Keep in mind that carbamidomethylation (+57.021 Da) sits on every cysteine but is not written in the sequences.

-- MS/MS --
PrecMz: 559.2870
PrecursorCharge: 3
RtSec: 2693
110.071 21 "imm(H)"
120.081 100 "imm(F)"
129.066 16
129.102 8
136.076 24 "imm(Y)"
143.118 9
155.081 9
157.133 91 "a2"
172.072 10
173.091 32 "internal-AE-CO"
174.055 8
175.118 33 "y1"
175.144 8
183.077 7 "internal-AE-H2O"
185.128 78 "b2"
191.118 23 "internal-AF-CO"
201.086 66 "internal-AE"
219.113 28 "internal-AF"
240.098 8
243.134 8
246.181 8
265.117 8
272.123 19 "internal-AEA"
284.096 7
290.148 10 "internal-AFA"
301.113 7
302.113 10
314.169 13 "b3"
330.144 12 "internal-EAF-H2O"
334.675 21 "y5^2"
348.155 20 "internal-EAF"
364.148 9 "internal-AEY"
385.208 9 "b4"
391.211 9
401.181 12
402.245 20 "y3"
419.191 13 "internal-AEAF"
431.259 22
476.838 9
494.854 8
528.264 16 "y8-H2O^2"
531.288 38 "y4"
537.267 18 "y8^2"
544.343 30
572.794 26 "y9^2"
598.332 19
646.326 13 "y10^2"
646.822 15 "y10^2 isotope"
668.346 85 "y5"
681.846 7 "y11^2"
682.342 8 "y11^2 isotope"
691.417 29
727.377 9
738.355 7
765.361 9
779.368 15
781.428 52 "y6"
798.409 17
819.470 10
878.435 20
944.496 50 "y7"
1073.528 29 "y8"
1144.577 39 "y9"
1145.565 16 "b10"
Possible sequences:
1) LAEAFAEYLHEQVR | 99%
Modified residues: none | Formula: C76H114N20O23 | Mass error: +1.5 ppm | Intensity explained: 75% | Residues whose order the peaks leave open: L1-A2, Q12-V13

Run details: The peptides come from proteins digested with trypsin. The instrument was Q Exactive, and the fragmentation method was HCD.